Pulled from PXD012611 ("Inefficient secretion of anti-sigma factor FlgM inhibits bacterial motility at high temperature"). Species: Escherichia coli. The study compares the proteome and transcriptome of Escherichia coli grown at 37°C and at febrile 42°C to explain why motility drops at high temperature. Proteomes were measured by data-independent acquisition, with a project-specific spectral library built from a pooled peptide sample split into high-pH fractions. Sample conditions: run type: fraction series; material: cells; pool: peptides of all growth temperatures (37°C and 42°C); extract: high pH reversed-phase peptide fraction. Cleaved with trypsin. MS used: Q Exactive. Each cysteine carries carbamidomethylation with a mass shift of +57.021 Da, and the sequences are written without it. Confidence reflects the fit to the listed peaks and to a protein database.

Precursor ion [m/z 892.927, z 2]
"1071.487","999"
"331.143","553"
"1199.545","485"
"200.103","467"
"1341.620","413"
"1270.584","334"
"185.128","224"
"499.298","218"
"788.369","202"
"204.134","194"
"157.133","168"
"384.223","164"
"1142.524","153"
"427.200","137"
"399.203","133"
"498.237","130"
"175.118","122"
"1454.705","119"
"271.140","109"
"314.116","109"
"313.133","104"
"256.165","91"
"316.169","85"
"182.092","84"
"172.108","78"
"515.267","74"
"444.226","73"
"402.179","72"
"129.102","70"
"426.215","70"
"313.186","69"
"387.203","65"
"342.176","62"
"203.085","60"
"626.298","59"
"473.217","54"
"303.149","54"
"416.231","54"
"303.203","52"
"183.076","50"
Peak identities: [(175.12, "y1"), (499.30, "y4"), (788.37, "y6"), (1071.49, "y9"), (1142.52, "y10"), (1199.55, "y11"), (1270.58, "y12"), (1341.62, "y13"), (1454.71, "y14"), (200.10, "b2"), (331.14, "b3"), (444.23, "b4"), (515.27, "b5"), (182.09, "b2-H2O"), (183.08, "b2-NH3"), (313.13, "b3-H2O"), (314.12, "b3-NH3"), (426.22, "b4-H2O"), (427.20, "b4-NH3"), (498.24, "b5-NH3"), (626.30, "b7-NH3"), (172.11, "a2"), (303.15, "a3"), (416.23, "a4"), (157.13, "internal IA-CO"), (185.13, "internal IA"), (203.09, "internal AM"), (256.17, "internal IAA"), (271.14, "internal AAGA"), (313.19, "internal IAAG"), (316.17, "internal AMI"), (387.20, "internal AMIA")]
Assignment: QAMIAAGAPADCEPQVR, high, 99%
PTMs: only the fixed ones; Molecular formula: C73H121N23O25S2; Explained intensity: 88%; Bond coverage: 10 of 16; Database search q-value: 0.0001; Protein match: Arginine--tRNA ligase (argS, Q8XCH2); Taxon: Escherichia coli; Precursor neutral mass: 1783.839 Da; Residues whose order the peaks leave open: Q1-A2, P9-D11, C12-E13, P14-V16